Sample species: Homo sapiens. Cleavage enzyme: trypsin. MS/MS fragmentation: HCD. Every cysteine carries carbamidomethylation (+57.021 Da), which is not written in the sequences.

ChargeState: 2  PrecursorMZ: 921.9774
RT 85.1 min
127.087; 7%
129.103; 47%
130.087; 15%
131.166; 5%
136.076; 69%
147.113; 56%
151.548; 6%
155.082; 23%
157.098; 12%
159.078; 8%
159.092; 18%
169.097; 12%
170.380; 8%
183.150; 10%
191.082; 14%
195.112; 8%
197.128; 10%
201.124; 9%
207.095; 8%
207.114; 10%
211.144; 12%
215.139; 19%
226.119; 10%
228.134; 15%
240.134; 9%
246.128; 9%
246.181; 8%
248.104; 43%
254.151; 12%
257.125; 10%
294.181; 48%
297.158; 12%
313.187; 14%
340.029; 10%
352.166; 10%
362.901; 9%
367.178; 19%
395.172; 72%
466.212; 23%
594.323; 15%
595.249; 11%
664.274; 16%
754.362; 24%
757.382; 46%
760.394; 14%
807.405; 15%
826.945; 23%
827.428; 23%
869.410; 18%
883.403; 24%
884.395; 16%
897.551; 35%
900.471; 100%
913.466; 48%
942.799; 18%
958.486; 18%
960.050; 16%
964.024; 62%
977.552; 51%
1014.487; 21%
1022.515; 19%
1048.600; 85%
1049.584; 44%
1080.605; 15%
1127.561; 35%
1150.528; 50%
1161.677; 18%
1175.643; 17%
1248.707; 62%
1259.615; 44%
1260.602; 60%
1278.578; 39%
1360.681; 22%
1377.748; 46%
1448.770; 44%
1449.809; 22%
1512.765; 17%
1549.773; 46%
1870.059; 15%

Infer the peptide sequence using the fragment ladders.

A precursor at m/z 921.9774 with charge 2+ means a neutral mass of 1841.940 Da.

Stepping through the y ions from the C-terminus, beginning from water plus a proton (19.018):
y1 147.113: +128.095 = K
y2 294.181: +147.068 = F
y ion 977.552: +683.371 = an open gap
y ion 1048.600: +71.048 = A
y ion 1161.677: +113.077 = L/I
y ion 1248.707: +87.030 = S
y ion 1377.748: +129.041 = E
y ion 1448.770: +71.022 = A
Intact peptide (MH+) less the final y ion: 394.18 = an open gap

b fragments, read from the N-terminus, starting with one proton (1.007):
b1 191.082: +190.075 = F with the terminal +43.01
b2 248.104: +57.022 = G
b3 395.172: +147.068 = F
b4 466.212: +71.040 = A
b5 595.249: +129.037 = E
b ion 1549.773: +954.524 = an open gap
From the final b ion to the full peptide (MH+, water subtracted): 275.16 = a gap consistent with F + K

That gives [Carbamyl]-FGFAESLA<683.371>FK; these steps do not settle the rest. Leu and Ile weigh the same, so both are written L.

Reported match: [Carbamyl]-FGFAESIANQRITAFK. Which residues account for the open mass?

683.371 = NQRITA (calculated 683.371)
Its calculated mass is 1841.942 Da, and the precursor gives 1841.940.

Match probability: 99%
Annotated peaks:
y1-H2O	129.103
y1-NH3	130.087
y1	147.113
b1	191.082
b2	248.104
y2	294.181
a3	367.178
b3	395.172
b4	466.212
b5	595.249
b6-H2O	664.274
y15^2	826.945
precursor-NH3^2	913.466
y8	977.552
y9	1048.600
y10	1161.677
y11	1248.707
b12-NH3	1360.681
y12	1377.748
y13	1448.770
b14	1549.773